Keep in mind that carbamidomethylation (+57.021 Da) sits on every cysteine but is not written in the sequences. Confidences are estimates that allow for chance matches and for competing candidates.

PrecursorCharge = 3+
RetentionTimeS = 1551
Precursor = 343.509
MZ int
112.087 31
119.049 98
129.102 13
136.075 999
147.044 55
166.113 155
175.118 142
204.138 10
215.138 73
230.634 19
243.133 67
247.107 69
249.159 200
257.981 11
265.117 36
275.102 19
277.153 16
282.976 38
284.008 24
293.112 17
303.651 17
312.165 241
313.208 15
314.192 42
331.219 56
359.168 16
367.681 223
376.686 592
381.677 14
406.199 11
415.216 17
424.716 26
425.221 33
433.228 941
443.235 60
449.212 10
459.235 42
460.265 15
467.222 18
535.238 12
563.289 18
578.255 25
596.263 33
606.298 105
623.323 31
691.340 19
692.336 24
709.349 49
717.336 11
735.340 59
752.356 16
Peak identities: 175.118 -> y1 +R; 331.219 -> y2 +R; 166.113 -> y2++; 460.265 -> y3 +E; 230.634 -> y3++; 623.323 -> y4 +Y; 312.165 -> y4++; 376.686 -> y5++ +E; 433.228 -> y6++ +L; 277.153 -> b2 +YL; 406.199 -> b3 +E; 313.208 -> y2-H2O; 314.192 -> y2-NH3; 443.235 -> y3-NH3; 606.298 -> y4-NH3; 303.651 -> y4-NH3++; 735.340 -> y5-NH3; 367.681 -> y5-H2O++; 424.716 -> y6-NH3++; 249.159 -> a2; 215.138 -> int. LE-CO; 243.133 -> int. LE; 265.117 -> int. EY-CO; 275.102 -> int. EY-H2O; 293.112 -> int. EY; 449.212 -> int. YER; 535.238 -> int. LEYE; 578.255 -> int. EYER; 112.087 -> imm(R-NH3); 136.075 -> imm(Y)
Proposed sequence: YLEYERR
Probability: 99%
Modified residues: none; Chemical formula: C46H69N13O14; Calculated mass: 1027.5087 Da; Matched intensity: 87%; Source protein: Interferon regulatory factor 2-binding protein 1 (IRF2BP1, Q8IU81); Position in protein: 315-321; Order not shown by the fragments: none

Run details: Sample species: Homo sapiens. Protease for the digest: trypsin. Fragmentation was done with HCD.